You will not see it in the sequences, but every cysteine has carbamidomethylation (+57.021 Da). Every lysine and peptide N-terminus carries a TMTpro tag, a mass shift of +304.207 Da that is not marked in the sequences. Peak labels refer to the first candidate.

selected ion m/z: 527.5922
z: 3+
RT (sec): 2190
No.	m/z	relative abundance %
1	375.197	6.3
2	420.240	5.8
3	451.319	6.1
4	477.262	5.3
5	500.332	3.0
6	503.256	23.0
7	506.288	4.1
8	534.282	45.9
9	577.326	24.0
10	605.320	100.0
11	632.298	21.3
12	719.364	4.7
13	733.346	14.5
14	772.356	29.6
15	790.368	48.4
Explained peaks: 605.32 is b4+, 790.37 is y7+, 534.28 is b3+, 772.36 is y7-H2O+, 577.33 is a4+, 503.26 is y4+, 632.30 is y5+, 733.35 is y6+, 375.20 is y3+, 420.24 is b1+, 477.26 is b2+, 506.29 is a3+
Shortlist:
* DGGAWGTEQREA | 99%
PTMs: only the fixed ones
Molecular formula: C60[13C]7H102N18[15N]2O24
Error: -0.2 ppm
Measured neutral mass: 1579.755 Da
Specificity: one end was not made by the enzyme
Order not fixed by the main ion series: R10-A12

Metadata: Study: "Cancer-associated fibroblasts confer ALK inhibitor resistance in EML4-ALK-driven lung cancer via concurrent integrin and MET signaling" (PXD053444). The biological source of the sample is Homo sapiens. Sample conditions: run type: fraction series; extract: whole proteome (no phospho-enrichment); tmt channels: vehicle (DMSO) or ALK inhibitor (AL1), monoculture or coculture with fibroblasts, 4 replicates each; fraction: 04. Digestion of the proteins employed trypsin. Measurements were performed with Q Exactive as the instrument.